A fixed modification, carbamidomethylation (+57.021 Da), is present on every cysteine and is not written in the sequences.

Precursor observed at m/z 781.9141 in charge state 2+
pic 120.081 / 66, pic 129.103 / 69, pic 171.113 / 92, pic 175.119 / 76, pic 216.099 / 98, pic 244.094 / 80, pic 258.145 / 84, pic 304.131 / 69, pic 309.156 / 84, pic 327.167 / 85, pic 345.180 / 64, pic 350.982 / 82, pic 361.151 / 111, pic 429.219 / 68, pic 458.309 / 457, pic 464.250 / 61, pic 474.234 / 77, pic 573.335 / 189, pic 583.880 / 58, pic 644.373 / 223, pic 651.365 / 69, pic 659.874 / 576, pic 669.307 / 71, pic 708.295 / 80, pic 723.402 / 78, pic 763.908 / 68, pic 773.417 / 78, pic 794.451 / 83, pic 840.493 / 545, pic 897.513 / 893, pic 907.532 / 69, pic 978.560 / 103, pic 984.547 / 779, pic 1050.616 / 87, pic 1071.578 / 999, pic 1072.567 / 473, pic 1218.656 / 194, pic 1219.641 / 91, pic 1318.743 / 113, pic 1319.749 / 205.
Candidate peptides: {"LGSSFSSGPVADGIIR": 0.99}
Modified residues: none; Precursor error: +2.3 ppm; Explained intensity: 62%; From protein: Protein sprouty homolog 2 (SPRY2, O43597); Location: 136-151; Species: Homo sapiens; Neutral mass: 1561.814 Da; Stretches of unproven order: L1-G2, P9-V10, G13-I15
Marked peaks:
y11 1071.578
y9 897.513
y10 984.547
y8 840.493
y4 458.309
y6 644.373
y12 1218.656
y5 573.335
b2 171.113
b4-H2O 327.167
b3 258.145
ADG internal 244.094
b5-H2O 474.234
y1 175.119
immonium F 120.081
b4 345.180

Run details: The origin of the sample is Homo sapiens. MS2 fragmentation method: HCD.